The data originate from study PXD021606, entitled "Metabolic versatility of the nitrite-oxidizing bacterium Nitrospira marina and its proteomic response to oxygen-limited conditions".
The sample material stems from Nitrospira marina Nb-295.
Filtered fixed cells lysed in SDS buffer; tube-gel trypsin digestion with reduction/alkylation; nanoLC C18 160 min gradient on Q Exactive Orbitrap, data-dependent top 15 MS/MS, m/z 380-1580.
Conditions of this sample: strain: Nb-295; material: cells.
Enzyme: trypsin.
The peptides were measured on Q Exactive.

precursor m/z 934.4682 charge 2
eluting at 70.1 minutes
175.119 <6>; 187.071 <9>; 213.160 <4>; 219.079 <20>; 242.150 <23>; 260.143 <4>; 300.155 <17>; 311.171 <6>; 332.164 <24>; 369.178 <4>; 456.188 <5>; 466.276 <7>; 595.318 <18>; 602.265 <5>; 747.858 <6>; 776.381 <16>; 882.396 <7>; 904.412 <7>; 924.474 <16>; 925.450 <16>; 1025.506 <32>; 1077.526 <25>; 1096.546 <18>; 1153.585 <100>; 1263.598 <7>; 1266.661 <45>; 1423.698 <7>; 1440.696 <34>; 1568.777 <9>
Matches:
1. GEIQC[Propionamide]IGATTLDEYRK (90%)
Explained intensity: 75%; Bond coverage: 10 of 15; Measured neutral mass: 1866.922 Da; Residues the ladder does not order: G1-E2, T10-D12, Y14-K16
Marked peaks: y3 +YRK = 466.276, y4 +E = 595.318, y7 +TLD = 924.474, y8 +T = 1025.506, y9 +A = 1096.546, y10 +G = 1153.585, y11 +I = 1266.661, y12 +C[Propionamide] = 1440.696, y13 +Q = 1568.777, b2 +GE = 187.071, b3 +I = 300.155, b5 +QC[Propionamide] = 602.265, y12-NH3 = 1423.698, y13-NH3^2+ = 776.381, precursor-H2O^2+ = 925.450, int. IQ = 242.150